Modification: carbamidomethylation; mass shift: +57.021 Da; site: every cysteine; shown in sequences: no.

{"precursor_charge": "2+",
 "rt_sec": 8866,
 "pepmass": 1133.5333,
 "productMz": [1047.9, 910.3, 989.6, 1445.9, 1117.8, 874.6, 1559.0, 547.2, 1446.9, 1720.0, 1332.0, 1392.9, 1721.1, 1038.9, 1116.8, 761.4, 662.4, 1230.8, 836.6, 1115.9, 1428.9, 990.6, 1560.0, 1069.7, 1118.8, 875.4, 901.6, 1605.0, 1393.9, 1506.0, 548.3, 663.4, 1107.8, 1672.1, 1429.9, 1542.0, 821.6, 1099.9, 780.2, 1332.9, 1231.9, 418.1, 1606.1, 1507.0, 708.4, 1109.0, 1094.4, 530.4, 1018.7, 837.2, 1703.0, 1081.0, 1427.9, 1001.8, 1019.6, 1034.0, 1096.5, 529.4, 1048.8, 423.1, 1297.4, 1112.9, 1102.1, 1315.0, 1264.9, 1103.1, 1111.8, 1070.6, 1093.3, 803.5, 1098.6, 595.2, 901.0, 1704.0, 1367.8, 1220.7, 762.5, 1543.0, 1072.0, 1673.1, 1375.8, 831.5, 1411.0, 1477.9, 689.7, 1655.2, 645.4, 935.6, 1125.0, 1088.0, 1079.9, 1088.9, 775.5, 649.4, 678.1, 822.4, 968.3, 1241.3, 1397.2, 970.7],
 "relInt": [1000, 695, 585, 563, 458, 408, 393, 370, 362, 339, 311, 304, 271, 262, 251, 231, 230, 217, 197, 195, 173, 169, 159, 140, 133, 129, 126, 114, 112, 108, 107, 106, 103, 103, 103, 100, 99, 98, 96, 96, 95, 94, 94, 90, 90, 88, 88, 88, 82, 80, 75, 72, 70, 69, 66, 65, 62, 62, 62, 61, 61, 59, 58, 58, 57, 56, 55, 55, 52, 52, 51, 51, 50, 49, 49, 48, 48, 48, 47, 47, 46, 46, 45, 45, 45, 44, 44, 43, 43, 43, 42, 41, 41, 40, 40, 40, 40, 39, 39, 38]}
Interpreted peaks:
y_17++	1047.9
y_15++	910.3
y_8	989.6
y_12	1445.9
y_9	1117.8
y_7	874.6
y_13	1559.0
y_4	547.2
y_12 isotope	1446.9
b_15	1720.0
y_11	1332.0
b_12	1392.9
b_15 isotope	1721.1
y_17-H2O++	1038.9
y_6	761.4
y_5	662.4
y_10	1230.8
y_14++	836.6
y_12-NH3	1428.9
y_8 isotope	990.6
y_13 isotope	1560.0
y_9 isotope	1118.8
y_7 isotope	875.4
b_14	1605.0
b_12 isotope	1393.9
b_13	1506.0
y_4 isotope	548.3
y_5 isotope	663.4
y_14	1672.1
y_12-NH3 isotope	1429.9
y_13-NH3	1542.0
b_7	821.6
y_13++	780.2
y_11 isotope	1332.9
y_10 isotope	1231.9
b_14 isotope	1606.1
b_13 isotope	1507.0
b_6	708.4
y_4-NH3	530.4
b_9-H2O	1018.7
b_15-NH3	1703.0
y_12-H2O	1427.9
y_4-H2O	529.4
b_7-H2O	803.5
b_5	595.2
b_15-NH3 isotope	1704.0
y_6 isotope	762.5
y_13-NH3 isotope	1543.0
y_14 isotope	1673.1
b_12-NH3	1375.8
a_13	1477.9
y_5-NH3	645.4
b_8	935.6
b_7 isotope	822.4
Best candidate: GDCDFLLNTLKDIVDENER
Probability correct: 99%
PTMs: only the fixed ones; Molecular formula: C95H152N26O36S; Theoretical neutral mass: 2265.0583 Da; Precursor error: -2.8 ppm; Bond coverage: 13 of 18; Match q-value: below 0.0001; Protein match: Uncharacterized protein (NWMN_0993, A0A0H3K7G2); Location: 279-297; Taxon: Staphylococcus aureus; Residues the ladder does not order: G1-D2, C3-D4, E16-R19

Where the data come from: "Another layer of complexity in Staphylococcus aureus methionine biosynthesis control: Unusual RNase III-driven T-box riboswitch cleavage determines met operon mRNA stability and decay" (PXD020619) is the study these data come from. Organism of origin: Staphylococcus aureus subsp. aureus str. Newman. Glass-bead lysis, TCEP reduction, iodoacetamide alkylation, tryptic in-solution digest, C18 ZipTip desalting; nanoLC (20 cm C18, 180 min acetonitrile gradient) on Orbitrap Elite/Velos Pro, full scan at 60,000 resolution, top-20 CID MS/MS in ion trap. Recorded for this sample: strain: Newman; material: cells; medium: chemically defined medium without methionine; treatment: methionine addition after methionine deprivation; dose: 10 mM methionine; time: 60 min after methionine addition; method: Orbitrap Elite, label-free. Digestion of the proteins employed trypsin. Peptides were fragmented with CID. MS2 resolution: low (0.5 m/z tolerance).